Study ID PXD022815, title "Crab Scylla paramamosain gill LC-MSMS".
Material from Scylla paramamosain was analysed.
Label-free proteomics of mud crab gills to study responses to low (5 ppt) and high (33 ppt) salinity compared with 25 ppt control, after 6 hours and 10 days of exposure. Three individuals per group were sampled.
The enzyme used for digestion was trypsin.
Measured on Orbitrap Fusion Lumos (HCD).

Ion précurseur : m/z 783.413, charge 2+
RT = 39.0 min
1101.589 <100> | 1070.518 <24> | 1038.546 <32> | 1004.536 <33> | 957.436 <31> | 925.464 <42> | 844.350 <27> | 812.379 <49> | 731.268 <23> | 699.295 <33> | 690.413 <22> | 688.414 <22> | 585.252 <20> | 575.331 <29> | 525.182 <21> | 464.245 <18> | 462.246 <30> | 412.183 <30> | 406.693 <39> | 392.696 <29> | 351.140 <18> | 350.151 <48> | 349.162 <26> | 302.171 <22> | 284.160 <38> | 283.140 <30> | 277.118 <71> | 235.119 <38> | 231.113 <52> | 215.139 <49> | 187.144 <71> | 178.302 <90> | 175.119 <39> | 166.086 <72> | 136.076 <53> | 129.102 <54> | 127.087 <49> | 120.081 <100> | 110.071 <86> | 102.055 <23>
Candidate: TLSYPGQEILTTSR - 0.99
PTMs: none | Calculated monoisotopic mass: 1564.8097 Da | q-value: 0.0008 | Taxon: Scylla paramamosain | Order not fixed by the main ion series: T1-L2, G6-E8, T11-S13
Ions assigned: 175.119 -> y1, 464.245 -> y4, 690.413 -> y6, 1004.536 -> y9, 1101.589 -> y10, 215.139 -> b2, 302.171 -> b3, 284.160 -> b3-H2O, 187.144 -> a2, 283.140 -> internal PGQ, 412.183 -> internal PGQE, 102.055 -> immonium E, 136.076 -> immonium Y